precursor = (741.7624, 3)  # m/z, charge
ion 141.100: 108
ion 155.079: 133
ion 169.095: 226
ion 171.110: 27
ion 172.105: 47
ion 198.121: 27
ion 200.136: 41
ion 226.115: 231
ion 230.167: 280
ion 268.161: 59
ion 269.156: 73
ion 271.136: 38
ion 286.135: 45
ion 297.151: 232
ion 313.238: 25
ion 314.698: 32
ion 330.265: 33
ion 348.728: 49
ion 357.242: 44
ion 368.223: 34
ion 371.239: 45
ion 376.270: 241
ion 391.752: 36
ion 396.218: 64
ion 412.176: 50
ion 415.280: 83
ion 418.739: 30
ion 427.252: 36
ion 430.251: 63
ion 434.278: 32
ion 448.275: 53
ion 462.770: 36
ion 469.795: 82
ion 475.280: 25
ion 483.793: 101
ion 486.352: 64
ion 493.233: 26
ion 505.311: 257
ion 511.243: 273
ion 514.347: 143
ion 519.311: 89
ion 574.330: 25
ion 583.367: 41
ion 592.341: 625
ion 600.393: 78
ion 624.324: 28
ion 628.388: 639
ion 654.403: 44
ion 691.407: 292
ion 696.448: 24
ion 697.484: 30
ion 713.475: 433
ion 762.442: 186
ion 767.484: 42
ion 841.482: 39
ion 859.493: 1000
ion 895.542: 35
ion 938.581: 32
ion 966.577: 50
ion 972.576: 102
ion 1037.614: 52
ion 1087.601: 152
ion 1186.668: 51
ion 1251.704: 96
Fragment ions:
376.270: y1 +K[+229.1629]
505.311: y2 +E
592.341: y3 +S
691.407: y4 +V
762.442: y5 +A
859.493: y6 +P
430.251: y6++
972.576: y7 +L
1087.601: y8 +D
1186.668: y9 +V
415.280: b2 +K[+229.1629]G
514.347: b3 +V
628.388: b4 +N
314.698: b4++
371.239: b5++ +L
895.542: b7 +PG
448.275: b7++
966.577: b8 +A
483.793: b8++
1037.614: b9 +A
519.311: b9++
1251.704: b11 +VD
574.330: y3-H2O
841.482: y6-H2O
475.280: b8-NH3++
330.265: a1
486.352: a3
600.393: a4
938.581: a8
141.100: internal-PA-CO
155.079: internal-PG
169.095: internal-PA
171.110: internal-AV
226.115: internal-PGA
268.161: internal-LPG
271.136: internal-GVN
286.135: internal-AVD
297.151: internal-PGAA
396.218: internal-PGAAV
511.243: internal-PGAAVD
230.167: cleaved tag
Rank 1: K[+229.1629]GVNLPGAAVDLPAVSEK[+229.1629]
Posterior probability: 95%
Alternatives: none in contention
Elemental formula: C94[13C]8H173N23[15N]2O29; Calculated mass: 2222.3040 Da; Error: -17.4 ppm; Bonds covered: 15 of 17; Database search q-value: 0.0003; From protein: Pyruvate kinase PKM (Pkm, P52480); Residues: 207-224; Residues whose order the peaks leave open: K1-G2, P6-G7

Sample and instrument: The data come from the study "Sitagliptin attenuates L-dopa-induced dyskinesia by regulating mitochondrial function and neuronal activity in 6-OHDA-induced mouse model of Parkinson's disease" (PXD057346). Species sampled: Mus musculus. Experimental condition: run type: fraction series; material: striatum; mixed conditions: vehicle + L-dopa and sitagliptin + L-dopa; fraction: fraction 03. Digestion was done with trypsin. Setup: Orbitrap Exploris 240, HCD.